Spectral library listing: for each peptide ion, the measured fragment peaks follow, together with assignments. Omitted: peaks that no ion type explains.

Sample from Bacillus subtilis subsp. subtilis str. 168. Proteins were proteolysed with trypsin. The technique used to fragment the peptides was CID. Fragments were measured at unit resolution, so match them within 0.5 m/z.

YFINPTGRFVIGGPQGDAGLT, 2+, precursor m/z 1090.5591
718.4 / 67 <b6-H2O>
758.5 / 79 <y8>
815.5 / 212 <y9>
816.6 / 85 <y9 iso1>
822.1 / 105 <y17 2+>
872.5 / 586 <y10>
873.6 / 95 <y10 iso1>
879.3 / 256 <y18 2+>
949.5 / 166 <b8>
950.6 / 86 <b8 iso1>
974.7 / 240 <b19 2+>
985.6 / 510 <y11>
986.6 / 183 <y11 iso1>
1031.2 / 785 <b20 2+>
1167.7 / 66 <a10>
1195.8 / 679 <b10>
1196.7 / 411 <b10 iso1>
1213.6 / 71 <y13-H2O>
1308.9 / 999 <b11>
1309.8 / 636 <b11 iso1>
1365.8 / 255 <b12>
1366.8 / 218 <b12 iso1>
1422.8 / 215 <b13>
1423.9 / 150 <b13 iso1>
1444.9 / 98 <y15>
1642.9 / 161 <y17>
1643.9 / 98 <y17 iso1>
1648.0 / 112 <b15>
1649.1 / 90 <b15 iso1>
Certainty: confident